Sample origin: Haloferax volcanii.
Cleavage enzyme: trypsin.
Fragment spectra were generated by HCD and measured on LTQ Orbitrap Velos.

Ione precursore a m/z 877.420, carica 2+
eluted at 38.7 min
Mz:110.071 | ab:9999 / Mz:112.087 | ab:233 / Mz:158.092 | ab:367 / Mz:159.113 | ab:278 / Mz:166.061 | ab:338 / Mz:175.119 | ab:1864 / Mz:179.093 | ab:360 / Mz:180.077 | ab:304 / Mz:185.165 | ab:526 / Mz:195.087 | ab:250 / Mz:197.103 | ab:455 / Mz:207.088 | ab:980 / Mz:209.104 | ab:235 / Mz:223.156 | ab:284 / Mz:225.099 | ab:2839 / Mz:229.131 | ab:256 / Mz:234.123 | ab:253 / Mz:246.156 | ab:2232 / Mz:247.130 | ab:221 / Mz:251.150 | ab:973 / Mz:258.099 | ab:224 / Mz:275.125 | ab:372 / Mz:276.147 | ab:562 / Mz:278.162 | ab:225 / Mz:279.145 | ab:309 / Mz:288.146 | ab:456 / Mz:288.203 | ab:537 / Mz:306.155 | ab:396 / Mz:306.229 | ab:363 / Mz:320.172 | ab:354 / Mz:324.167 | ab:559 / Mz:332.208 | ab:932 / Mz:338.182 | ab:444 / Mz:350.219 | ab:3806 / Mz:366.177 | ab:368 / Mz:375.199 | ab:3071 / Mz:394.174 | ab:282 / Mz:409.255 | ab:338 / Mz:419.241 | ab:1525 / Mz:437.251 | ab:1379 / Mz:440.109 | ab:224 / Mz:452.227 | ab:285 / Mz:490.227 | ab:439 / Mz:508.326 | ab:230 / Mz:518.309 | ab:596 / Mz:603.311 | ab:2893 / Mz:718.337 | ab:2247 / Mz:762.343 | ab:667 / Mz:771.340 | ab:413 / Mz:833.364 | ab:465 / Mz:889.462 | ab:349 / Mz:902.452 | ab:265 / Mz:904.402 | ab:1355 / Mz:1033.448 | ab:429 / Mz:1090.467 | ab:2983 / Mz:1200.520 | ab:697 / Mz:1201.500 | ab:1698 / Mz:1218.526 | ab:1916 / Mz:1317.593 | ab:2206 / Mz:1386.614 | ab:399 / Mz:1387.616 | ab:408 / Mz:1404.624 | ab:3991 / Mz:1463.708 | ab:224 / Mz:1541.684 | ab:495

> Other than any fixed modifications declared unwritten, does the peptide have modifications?
Modifications to report: none.

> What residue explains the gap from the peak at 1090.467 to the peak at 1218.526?
The residue matching the gap of 128.059 is glutamine (Q), residue mass 128.059.

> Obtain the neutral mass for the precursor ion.
Using (m/z − 1.00728) × 2, the mass is 1752.825 Da.

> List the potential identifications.
1) VLHSVQGEADDLDEAR (confidence 0.99)

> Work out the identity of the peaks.
110.071: imm. H
112.087: imm. R-NH3
158.092: y1-NH3
175.119: y1
185.165: a2
197.103: HS-CO internal
207.088: HS-H2O internal
223.156: LH-CO internal
225.099: HS internal
229.131: y2-NH3
246.156: y2
251.150: LH internal
306.155: HSV-H2O internal
320.172: LHS-H2O internal
324.167: HSV internal
332.208: b3-H2O
338.182: LHS internal
350.219: b3
375.199: y3
409.255: a4
419.241: b4-H2O
437.251: b4
452.227: HSVQ internal
490.227: y4
518.309: b5-H2O
603.311: y5
718.337: y6
762.343: y14-H2O²⁺
771.340: y14²⁺
833.364: y7
904.402: y8
1033.448: y9
1090.467: y10
1200.520: y11-H2O
1201.500: y11-NH3
1218.526: y11
1317.593: y12
1386.614: y13-H2O
1387.616: y13-H2O M+1
1404.624: y13
1541.684: y14

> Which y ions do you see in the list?
y1, y2, y3, y4, y5, y6, y7, y8, y9, y10, y11, y12, y13 and y14.